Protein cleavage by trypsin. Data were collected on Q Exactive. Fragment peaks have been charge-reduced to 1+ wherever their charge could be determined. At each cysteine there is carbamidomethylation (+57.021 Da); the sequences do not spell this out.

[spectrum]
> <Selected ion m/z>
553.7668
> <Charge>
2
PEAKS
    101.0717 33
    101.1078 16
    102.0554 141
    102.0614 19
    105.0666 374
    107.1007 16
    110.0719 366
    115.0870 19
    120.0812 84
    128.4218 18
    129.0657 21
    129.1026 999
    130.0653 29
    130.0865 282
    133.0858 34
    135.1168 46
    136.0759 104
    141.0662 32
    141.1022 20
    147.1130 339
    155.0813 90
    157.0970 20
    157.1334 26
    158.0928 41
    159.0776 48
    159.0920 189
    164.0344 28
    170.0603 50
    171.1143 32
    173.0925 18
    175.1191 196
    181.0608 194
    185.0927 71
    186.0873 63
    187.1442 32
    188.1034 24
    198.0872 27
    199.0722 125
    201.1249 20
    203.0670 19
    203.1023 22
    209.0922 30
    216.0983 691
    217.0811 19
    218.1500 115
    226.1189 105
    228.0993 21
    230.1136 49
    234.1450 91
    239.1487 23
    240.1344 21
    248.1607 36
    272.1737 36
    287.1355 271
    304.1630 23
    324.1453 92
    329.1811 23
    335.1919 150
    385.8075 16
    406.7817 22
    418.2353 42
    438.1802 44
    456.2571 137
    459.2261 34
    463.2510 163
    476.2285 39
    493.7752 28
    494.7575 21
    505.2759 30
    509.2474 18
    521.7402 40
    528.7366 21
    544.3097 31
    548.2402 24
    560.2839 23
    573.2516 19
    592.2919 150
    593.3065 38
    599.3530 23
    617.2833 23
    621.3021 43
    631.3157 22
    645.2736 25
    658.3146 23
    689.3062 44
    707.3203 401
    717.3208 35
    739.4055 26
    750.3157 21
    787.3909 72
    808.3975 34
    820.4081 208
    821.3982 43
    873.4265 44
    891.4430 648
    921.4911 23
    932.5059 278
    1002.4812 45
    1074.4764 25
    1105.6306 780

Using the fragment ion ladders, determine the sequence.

The neutral mass calculated from the precursor m/z 553.7668 and charge 2+ is 1105.519 Da.

y ions read from the C-terminal end; the starting point is water plus a proton (19.018):
y1 147.1130: +128.0952 = K
y2 234.1450: +87.0320 = S
y3 335.1919: +101.0469 = T
y(n) 463.2510: +128.0591 = a gap that could be Q, or A + G
y(n) 592.2919: +129.0409 = E
y(n) 707.3203: +115.0284 = D
y(n) 820.4081: +113.0878 = L/I
y(n) 891.4430: +71.0349 = A
Last y -> MH+ (whole peptide): 215.08 = a gap that could be N + T, or Q + S

b series, read from the N-terminus, starting from a proton (1.007):
b2 216.0983: +215.0910 = a gap that could be N + T, or Q + S
b3 287.1355: +71.0372 = A

Together the steps give {215.0910}ALDE{128.0591}TSK, with each open stretch written as its mass. Any L could be I.

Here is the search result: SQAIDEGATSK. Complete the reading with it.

Gap 215.0910 -> SQ (215.091)
Gap 128.0591 -> GA (128.059)
Total: 1105.525 Da calculated, 1105.519 Da from the precursor.

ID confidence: fairly high
Peak identities: 101.0717 imm(Q); 101.1078 imm(K); 102.0554 imm(E); 129.1026 y1-18; 130.0865 y1-17; 147.1130 y1; 188.1034 a2; 198.0872 b2-18; 199.0722 b2-17; 216.0983 b2; 230.1136 GAT internal; 234.1450 y2; 287.1355 b3; 335.1919 y3; 463.2510 y5; 592.2919 y6; 689.3062 y7-18; 707.3203 y7; 820.4081 y8; 873.4265 y9-18; 891.4430 y9; 1002.4812 y10-17